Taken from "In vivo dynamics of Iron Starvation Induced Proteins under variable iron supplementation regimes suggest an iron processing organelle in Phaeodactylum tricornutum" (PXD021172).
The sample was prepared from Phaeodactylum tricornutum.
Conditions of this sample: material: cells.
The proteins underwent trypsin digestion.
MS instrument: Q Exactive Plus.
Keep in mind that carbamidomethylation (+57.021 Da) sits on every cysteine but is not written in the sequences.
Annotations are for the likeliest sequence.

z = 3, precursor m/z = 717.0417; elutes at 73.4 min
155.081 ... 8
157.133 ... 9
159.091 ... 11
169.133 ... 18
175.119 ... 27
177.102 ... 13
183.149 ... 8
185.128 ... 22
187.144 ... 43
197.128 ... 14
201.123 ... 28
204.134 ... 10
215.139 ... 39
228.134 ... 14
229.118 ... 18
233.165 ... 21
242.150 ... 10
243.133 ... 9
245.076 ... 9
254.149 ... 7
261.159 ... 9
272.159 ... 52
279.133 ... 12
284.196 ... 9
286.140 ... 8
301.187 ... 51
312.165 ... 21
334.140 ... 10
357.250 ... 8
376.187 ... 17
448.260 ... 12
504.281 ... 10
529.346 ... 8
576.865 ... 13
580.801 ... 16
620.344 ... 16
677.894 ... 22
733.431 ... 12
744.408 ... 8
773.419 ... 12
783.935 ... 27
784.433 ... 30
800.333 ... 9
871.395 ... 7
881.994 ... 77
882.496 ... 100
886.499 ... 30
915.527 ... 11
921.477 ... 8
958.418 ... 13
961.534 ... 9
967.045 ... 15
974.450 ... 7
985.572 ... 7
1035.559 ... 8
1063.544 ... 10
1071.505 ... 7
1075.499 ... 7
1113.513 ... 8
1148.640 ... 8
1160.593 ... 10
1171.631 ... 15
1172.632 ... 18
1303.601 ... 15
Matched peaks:
y2: 204.134
y3: 301.187
y4: 448.260
y6: 620.344
y7: 733.431
y9: 961.534
b4: 504.281
b8: 974.450
b9: 1075.499
b11: 1303.601
Peptide call: KFDLPEDETLDILATFPGK
Chance of being right: 90%
Other contenders: none
Chemical formula: C99H153N21O32 | Calculated mass: 2148.0991 Da | Precursor error: +2.0 ppm | Cleavages seen: 10 of 18 | Organism: Phaeodactylum tricornutum | Precursor neutral mass: 2148.103 Da | Residues the ladder does not order: K1-L4, P5-E8, A14-T15, G18-K19